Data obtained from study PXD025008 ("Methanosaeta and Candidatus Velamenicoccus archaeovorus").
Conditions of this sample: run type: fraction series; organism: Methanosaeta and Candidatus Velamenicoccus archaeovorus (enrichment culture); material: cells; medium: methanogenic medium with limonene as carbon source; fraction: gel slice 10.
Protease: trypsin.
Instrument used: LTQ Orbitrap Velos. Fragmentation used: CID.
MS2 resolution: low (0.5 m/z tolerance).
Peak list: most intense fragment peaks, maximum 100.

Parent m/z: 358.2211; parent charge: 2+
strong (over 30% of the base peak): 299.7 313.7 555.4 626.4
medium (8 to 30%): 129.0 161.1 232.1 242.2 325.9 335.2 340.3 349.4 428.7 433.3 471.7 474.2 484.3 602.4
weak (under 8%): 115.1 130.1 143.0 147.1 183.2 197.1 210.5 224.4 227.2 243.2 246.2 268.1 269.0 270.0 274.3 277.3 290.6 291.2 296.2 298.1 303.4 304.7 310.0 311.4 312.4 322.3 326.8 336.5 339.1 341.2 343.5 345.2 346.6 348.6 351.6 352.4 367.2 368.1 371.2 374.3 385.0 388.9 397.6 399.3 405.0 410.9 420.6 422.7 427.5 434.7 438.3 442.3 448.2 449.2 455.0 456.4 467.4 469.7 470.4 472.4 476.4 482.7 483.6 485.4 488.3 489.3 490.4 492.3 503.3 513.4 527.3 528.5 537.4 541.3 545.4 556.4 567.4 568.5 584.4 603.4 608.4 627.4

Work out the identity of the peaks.
y2 161.1; y3 232.1; y4 345.2; y5 474.2; y6 602.4; b2 242.2; b3 371.2; b4 484.3; b5 555.4; b6 626.4; b6++ 313.7; y6-H2O 584.4; b5-H2O 537.4; p-H2O++ 349.4; b4 M+1 485.4; b5 M+1 556.4; y6 M+1 603.4; b6 M+1 627.4

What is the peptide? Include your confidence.
IKEIAAA 0.99

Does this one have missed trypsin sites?
The missed-cleavage count is 1, with no cut after K2.

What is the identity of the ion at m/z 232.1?
m/z 232.1 corresponds to y3, i.e. the last 3 residues (AAA), charge 1+.